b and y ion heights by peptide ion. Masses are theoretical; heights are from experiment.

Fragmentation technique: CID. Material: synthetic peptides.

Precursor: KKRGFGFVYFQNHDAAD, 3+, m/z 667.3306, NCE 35
205.082 -> I=5 y2
207.153 -> I=1 b3++
257.197 -> I=1 b2
264.606 -> I=1 y5++
276.119 -> I=4 y3
309.198 -> I=1 b5++
337.708 -> I=2 b6++
391.146 -> I=3 y4
411.243 -> I=11 b7++
413.298 -> I=2 b3
459.191 -> I=11 y8++
460.777 -> I=59 b8++
470.320 -> I=6 b4
528.205 -> I=31 y5
542.309 -> I=100 b9++
590.257 -> I=29 y10++
615.843 -> I=60 b10++
617.388 -> I=48 b5
642.248 -> I=23 y6
674.410 -> I=2 b6
679.872 -> I=21 b11++
692.302 -> I=1 y12++
736.893 -> I=6 b12++
765.836 -> I=2 y13++
770.306 -> I=15 y7
794.347 -> I=5 y14++
805.423 -> I=38 b13++
821.478 -> I=11 b7
862.936 -> I=35 b14++
872.397 -> I=5 y15++
898.455 -> I=73 b15++
917.375 -> I=33 y8
920.547 -> I=24 b8
933.974 -> I=89 b16++
936.445 -> I=30 y16++
1080.438 -> I=29 y9
1083.610 -> I=9 b9
1179.506 -> I=2 y10
1230.678 -> I=1 b10
1358.737 -> I=1 b11

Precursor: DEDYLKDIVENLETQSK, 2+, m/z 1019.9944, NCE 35
360.104 -> I=19 b3
362.203 -> I=4 y3
463.251 -> I=20 y4
474.735 -> I=1 y8++
523.167 -> I=13 b4
524.269 -> I=2 y9++
546.266 -> I=1 b9++
580.812 -> I=1 y10++
592.294 -> I=13 y5
636.251 -> I=18 b5
638.325 -> I=1 y11++
667.809 -> I=2 b11++
702.372 -> I=18 y12++
705.378 -> I=11 y6
724.351 -> I=2 b12++
758.914 -> I=10 y13++
764.346 -> I=6 b6
788.872 -> I=1 b13++
819.421 -> I=36 y7
839.396 -> I=1 b14++
840.446 -> I=42 y14++
879.373 -> I=30 b7
897.960 -> I=29 y15++
903.426 -> I=4 b15++
946.942 -> I=2 b16++
948.463 -> I=58 y8
992.457 -> I=30 b8
1047.532 -> I=65 y9
1091.526 -> I=19 b9
1160.616 -> I=42 y10
1220.568 -> I=12 b10
1275.643 -> I=100 y11
1334.611 -> I=6 b11
1403.738 -> I=52 y12
1447.695 -> I=8 b12
1516.822 -> I=12 y13
1576.738 -> I=12 b13
1677.785 -> I=3 b14
1679.885 -> I=1 y14
1794.912 -> I=1 y15
1805.844 -> I=4 b15
1892.876 -> I=1 b16

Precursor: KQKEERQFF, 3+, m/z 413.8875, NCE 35
129.084 -> I=10 b2++
166.086 -> I=98 y1
257.161 -> I=5 b2
257.653 -> I=5 b4++
313.155 -> I=24 y2
322.174 -> I=3 b5++
363.682 -> I=1 y5++
385.256 -> I=3 b3
400.225 -> I=8 b6++
428.203 -> I=1 y6++
441.213 -> I=3 y3
464.254 -> I=23 b7++
492.251 -> I=21 y7++
537.788 -> I=100 b8++
556.280 -> I=92 y8++
597.314 -> I=10 y4
643.341 -> I=1 b5
726.357 -> I=8 y5
799.442 -> I=2 b6
855.400 -> I=3 y6
927.501 -> I=1 b7

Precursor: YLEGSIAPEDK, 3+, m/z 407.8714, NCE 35
131.574 -> I=1 y2++
147.113 -> I=1 y1
196.095 -> I=1 y3++
244.621 -> I=100 y4++
262.140 -> I=4 y2
277.155 -> I=4 b2
280.140 -> I=13 y5++
336.682 -> I=1 y6++
380.198 -> I=1 y7++
391.182 -> I=3 y3
406.197 -> I=1 b3
408.709 -> I=1 y8++
463.219 -> I=1 b4
473.230 -> I=3 y9++
488.235 -> I=98 y4
529.772 -> I=1 y10++
550.251 -> I=1 b5
559.272 -> I=10 y5
663.335 -> I=5 b6
672.356 -> I=1 y6
734.372 -> I=3 b7
759.388 -> I=1 y7
816.410 -> I=1 y8
831.425 -> I=1 b8

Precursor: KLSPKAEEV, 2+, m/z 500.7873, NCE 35
242.186 -> I=19 b2
247.129 -> I=6 y2
288.155 -> I=1 y5++
313.205 -> I=3 b6++
329.218 -> I=19 b3
336.682 -> I=1 y6++
376.171 -> I=1 y3
377.727 -> I=4 b7++
380.198 -> I=5 y7++
426.271 -> I=6 b4
436.740 -> I=1 y8++
442.248 -> I=57 b8++
447.209 -> I=3 y4
554.366 -> I=11 b5
575.304 -> I=7 y5
625.403 -> I=5 b6
672.356 -> I=43 y6
754.446 -> I=23 b7
759.388 -> I=100 y7
872.472 -> I=63 y8
883.488 -> I=8 b8

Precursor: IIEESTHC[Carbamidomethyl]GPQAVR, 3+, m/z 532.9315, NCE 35
173.116 -> I=1 y3++
175.119 -> I=1 y1
227.175 -> I=10 b2
237.145 -> I=1 y4++
274.187 -> I=1 y2
285.672 -> I=1 y5++
314.182 -> I=1 y6++
345.224 -> I=1 y3
356.218 -> I=2 b3
394.198 -> I=2 y7++
405.703 -> I=1 b7++
462.727 -> I=2 y8++
473.283 -> I=1 y4
485.261 -> I=1 b4
485.719 -> I=1 b8++
513.251 -> I=3 y9++
514.229 -> I=1 b9++
556.767 -> I=7 y10++
562.756 -> I=1 b10++
570.336 -> I=1 y5
572.293 -> I=1 b5
621.288 -> I=8 y11++
626.785 -> I=1 b11++
627.357 -> I=2 y6
662.304 -> I=1 b12++
673.340 -> I=1 b6
685.810 -> I=100 y12++
742.352 -> I=11 y13++
787.388 -> I=1 y7
810.399 -> I=1 b7
924.447 -> I=1 y8
970.430 -> I=1 b8
1027.451 -> I=1 b9
1112.527 -> I=1 y10

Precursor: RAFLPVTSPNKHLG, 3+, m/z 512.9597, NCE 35
188.111 -> I=1 b3++
189.123 -> I=7 y2
228.146 -> I=1 b2
293.179 -> I=17 b5++
326.182 -> I=5 y3
333.190 -> I=13 y6++
342.713 -> I=3 b6++
375.214 -> I=3 b3
376.706 -> I=11 y7++
393.237 -> I=10 b7++
427.230 -> I=21 y8++
454.277 -> I=6 y4
485.279 -> I=9 b9++
488.298 -> I=90 b4
525.291 -> I=3 y10++
568.320 -> I=2 y5
585.351 -> I=1 b5
606.348 -> I=1 b11++
655.367 -> I=2 y12++
665.373 -> I=100 y6
674.878 -> I=40 b12++
684.419 -> I=26 b6
690.885 -> I=3 y13++
731.420 -> I=2 b13++
752.405 -> I=13 y7
785.467 -> I=7 b7
853.453 -> I=14 y8
872.499 -> I=5 b8
952.521 -> I=2 y9
969.552 -> I=1 b9
1049.574 -> I=1 y10
1083.595 -> I=1 b10
1211.690 -> I=3 b11

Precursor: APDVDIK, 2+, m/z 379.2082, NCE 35
147.113 -> I=3 y1
169.097 -> I=7 b2
260.197 -> I=76 y2
284.124 -> I=4 b3
295.163 -> I=1 y5++
343.690 -> I=100 y6++
375.224 -> I=1 y3
383.193 -> I=1 b4
474.292 -> I=4 y4
498.219 -> I=79 b5
589.319 -> I=34 y5
611.304 -> I=3 b6
686.372 -> I=7 y6

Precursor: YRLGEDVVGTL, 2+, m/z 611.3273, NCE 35
233.150 -> I=9 y2
290.171 -> I=23 y3
310.164 -> I=1 b5++
320.172 -> I=6 b2
389.239 -> I=17 y4
417.211 -> I=3 b7++
433.256 -> I=1 b3
488.308 -> I=5 y5
490.277 -> I=3 b4
495.256 -> I=5 b9++
529.796 -> I=1 y10++
545.780 -> I=100 b10++
619.320 -> I=6 b5
732.377 -> I=1 y7
734.347 -> I=7 b6
789.399 -> I=3 y8
833.415 -> I=41 b7
902.483 -> I=10 y9
932.484 -> I=90 b8
989.505 -> I=21 b9
1058.584 -> I=1 y10
1090.553 -> I=8 b10

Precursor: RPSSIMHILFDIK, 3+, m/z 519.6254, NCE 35
147.113 -> I=1 y1
254.161 -> I=1 b2
260.197 -> I=17 y2
271.158 -> I=1 b5++
336.679 -> I=1 b6++
374.734 -> I=1 y6++
375.224 -> I=1 y3
405.208 -> I=11 b7++
428.225 -> I=1 b4
443.263 -> I=2 y7++
461.750 -> I=14 b8++
508.784 -> I=1 y8++
522.292 -> I=1 y4
541.309 -> I=1 b5
591.826 -> I=3 b10++
635.376 -> I=5 y5
649.340 -> I=100 b11++
672.350 -> I=5 b6
700.884 -> I=1 y12++
705.882 -> I=2 b12++
748.460 -> I=4 y6
809.409 -> I=2 b7
885.519 -> I=1 y7
922.493 -> I=1 b8
1016.560 -> I=1 y8
1035.577 -> I=1 b9
1216.676 -> I=1 y10
1297.672 -> I=1 b11

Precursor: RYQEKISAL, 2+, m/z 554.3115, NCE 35
203.139 -> I=9 y2
266.179 -> I=1 y5++
289.140 -> I=1 b4++
290.171 -> I=13 y3
320.172 -> I=9 b2
330.700 -> I=1 y6++
353.188 -> I=7 b5++
394.729 -> I=1 y7++
403.255 -> I=7 y4
409.730 -> I=63 b6++
448.230 -> I=38 b3
453.246 -> I=44 b7++
488.764 -> I=80 b8++
531.350 -> I=53 y5
577.273 -> I=74 b4
660.393 -> I=4 y6
705.368 -> I=75 b5
788.451 -> I=1 y7
818.452 -> I=100 b6
905.484 -> I=9 b7
951.515 -> I=3 y8
976.521 -> I=4 b8

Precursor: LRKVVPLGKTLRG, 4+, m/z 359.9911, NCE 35
135.600 -> I=1 b2++
173.116 -> I=1 y3++
192.127 -> I=1 y5+++
199.480 -> I=2 b5+++
199.647 -> I=2 b3++
211.134 -> I=3 y6+++
223.640 -> I=6 y4++
231.831 -> I=1 b6+++
232.140 -> I=2 y2
248.829 -> I=1 y7+++
249.182 -> I=7 b4++
269.525 -> I=1 b7+++
270.192 -> I=1 b2
281.180 -> I=22 y8+++
287.687 -> I=1 y5++
298.716 -> I=31 b5++
314.203 -> I=1 y9+++
316.198 -> I=2 y6++
331.231 -> I=1 b9+++
345.224 -> I=10 y3
347.226 -> I=4 y10+++
347.242 -> I=4 b6++
364.913 -> I=1 b10+++
372.740 -> I=5 y7++
389.924 -> I=2 y11+++
398.287 -> I=7 b3
403.784 -> I=3 b7++
421.266 -> I=100 y8++
432.295 -> I=5 b8++
441.958 -> I=1 y12+++
446.272 -> I=10 y4
454.642 -> I=1 b12+++
470.801 -> I=8 y9++
496.342 -> I=23 b9++
497.356 -> I=8 b4
520.335 -> I=2 y10++
574.367 -> I=1 y5
584.382 -> I=1 y11++
596.424 -> I=8 b5
603.408 -> I=1 b11++
631.389 -> I=5 y6
693.477 -> I=1 b6
744.473 -> I=1 y7
806.561 -> I=1 b7
841.525 -> I=1 y8
863.583 -> I=1 b8

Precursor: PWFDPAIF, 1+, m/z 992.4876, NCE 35
279.170 -> I=1 y2
284.139 -> I=3 b2
350.207 -> I=1 y3
431.208 -> I=5 b3
447.260 -> I=12 y4
546.235 -> I=63 b4
562.287 -> I=3 y5
643.287 -> I=2 b5
709.356 -> I=2 y6
714.325 -> I=15 b6
827.409 -> I=100 b7
895.435 -> I=1 y7